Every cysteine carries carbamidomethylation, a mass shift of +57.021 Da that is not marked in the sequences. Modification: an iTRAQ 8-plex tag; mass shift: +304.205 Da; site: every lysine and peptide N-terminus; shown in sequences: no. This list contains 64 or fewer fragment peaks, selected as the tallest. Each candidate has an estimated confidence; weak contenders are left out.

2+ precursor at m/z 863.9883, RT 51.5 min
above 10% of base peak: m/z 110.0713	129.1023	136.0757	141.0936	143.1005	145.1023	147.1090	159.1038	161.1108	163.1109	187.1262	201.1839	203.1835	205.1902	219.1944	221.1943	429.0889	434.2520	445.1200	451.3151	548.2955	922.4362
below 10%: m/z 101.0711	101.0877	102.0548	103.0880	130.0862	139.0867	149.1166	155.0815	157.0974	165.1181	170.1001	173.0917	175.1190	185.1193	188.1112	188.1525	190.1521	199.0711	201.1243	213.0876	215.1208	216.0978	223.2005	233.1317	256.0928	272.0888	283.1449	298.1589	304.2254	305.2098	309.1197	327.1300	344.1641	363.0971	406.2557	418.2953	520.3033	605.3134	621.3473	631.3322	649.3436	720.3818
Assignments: {"y1 +K": 451.3151, "b1 +E": 434.2520, "b2 +N": 548.2955, "b3 +T": 649.3436, "b4 +A": 720.3818, "b6 +SD": 922.4362, "b3-H2O": 631.3322, "a1": 406.2557, "a2": 520.3033, "a3": 621.3473, "imm Q": 101.0711, "imm E": 102.0548, "cleaved tag": 305.2098}
Sequence: ENTASDILQK
Confidence in the match: fairly high, 90%
Formula: C60[13C]14H127N19[15N]2O25
Mass error: -5.9 ppm
Backbone bonds with an ion: 6 of 9
Neutral mass: 1725.962 Da
Residues the ladder does not order: S5-D6, I7-Q9

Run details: Sampled organism(s): Rattus rattus. Sample conditions: material: INS-1E insulinoma cells; strain: INS-1E. Digestion enzyme: trypsin. Run on LTQ Orbitrap Velos, fragmented with HCD.